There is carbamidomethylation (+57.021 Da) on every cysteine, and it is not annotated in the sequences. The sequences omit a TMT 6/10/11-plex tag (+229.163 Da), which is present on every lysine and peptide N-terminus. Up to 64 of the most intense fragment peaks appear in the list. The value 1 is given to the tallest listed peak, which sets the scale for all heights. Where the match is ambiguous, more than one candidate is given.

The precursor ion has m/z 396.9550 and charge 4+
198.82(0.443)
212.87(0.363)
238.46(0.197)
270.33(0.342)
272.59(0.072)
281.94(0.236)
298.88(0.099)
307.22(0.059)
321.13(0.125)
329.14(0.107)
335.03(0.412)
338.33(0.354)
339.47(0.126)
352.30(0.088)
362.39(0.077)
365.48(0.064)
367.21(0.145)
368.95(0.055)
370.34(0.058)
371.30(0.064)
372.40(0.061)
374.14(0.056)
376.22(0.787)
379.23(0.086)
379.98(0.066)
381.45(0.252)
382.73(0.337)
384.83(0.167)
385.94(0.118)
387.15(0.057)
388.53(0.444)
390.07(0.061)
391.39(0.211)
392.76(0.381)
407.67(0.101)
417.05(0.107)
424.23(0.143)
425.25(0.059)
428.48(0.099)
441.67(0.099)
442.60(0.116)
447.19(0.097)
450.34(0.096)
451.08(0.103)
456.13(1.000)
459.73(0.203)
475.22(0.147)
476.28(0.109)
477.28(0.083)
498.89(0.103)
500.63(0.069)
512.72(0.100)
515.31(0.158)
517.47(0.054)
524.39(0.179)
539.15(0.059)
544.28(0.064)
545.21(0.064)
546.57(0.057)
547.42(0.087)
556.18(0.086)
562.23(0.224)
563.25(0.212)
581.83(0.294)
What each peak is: 475.22 = y3, 562.23 = y4, 424.23 = b2, 212.87 = b2^2, 539.15 = b3, 270.33 = b3^2, 335.03 = b4^2, 456.13 = b6^2, 544.28 = y4-H2O, 338.33 = y5^2 or y2, 392.76 = precursor-H2O^4
Proposed sequence: GHDEELISHYR (0.98)
Modified residues: only the fixed ones | Molecular formula: C66[13C]4H106N19[15N]O22 | Error: +0.9 ppm | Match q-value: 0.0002 | Protein: Ubiquitin carboxyl-terminal hydrolase 25 (USP25, Q9UHP3) | Protein positions: 918-928 | Precursor neutral mass: 1583.791 Da | Residues the ladder does not order: G1-H2, E5-L6, H9-R11

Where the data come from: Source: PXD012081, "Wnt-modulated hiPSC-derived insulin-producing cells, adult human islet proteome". This sample is of Homo sapiens origin. Sample conditions: run type: fraction series; material: hiPSC-derived pancreatic endocrine cells and adult pancreatic islets (mixed in TMT pool); extract: basic pH reversed-phase peptide fraction. Proteins were proteolysed with trypsin. The spectra come from Orbitrap Fusion, and fragmentation was by CID. Fragment masses are of low resolution, good to about 0.5 m/z.